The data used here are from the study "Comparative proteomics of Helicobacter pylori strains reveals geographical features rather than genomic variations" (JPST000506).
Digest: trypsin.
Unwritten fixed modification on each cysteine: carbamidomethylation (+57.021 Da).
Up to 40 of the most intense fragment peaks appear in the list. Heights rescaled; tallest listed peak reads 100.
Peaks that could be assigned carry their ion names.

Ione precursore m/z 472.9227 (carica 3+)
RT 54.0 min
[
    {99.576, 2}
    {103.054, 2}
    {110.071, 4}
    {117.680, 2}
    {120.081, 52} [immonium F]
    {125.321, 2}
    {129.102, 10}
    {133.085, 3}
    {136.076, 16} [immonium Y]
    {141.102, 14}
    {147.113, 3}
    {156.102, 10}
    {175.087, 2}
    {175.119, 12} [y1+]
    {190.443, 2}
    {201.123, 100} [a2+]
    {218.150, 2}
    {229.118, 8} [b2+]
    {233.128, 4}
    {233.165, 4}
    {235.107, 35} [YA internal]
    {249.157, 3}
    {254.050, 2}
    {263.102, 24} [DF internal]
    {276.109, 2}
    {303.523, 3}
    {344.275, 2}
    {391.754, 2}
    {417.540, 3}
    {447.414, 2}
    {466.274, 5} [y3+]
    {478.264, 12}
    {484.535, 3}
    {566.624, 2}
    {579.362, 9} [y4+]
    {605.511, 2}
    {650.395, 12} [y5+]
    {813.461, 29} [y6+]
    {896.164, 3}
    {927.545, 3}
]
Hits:
  DIDFIYALYKR [99%]
PTMs: none
Theoretical neutral mass: 1415.7449 Da
Intensity explained: 73%
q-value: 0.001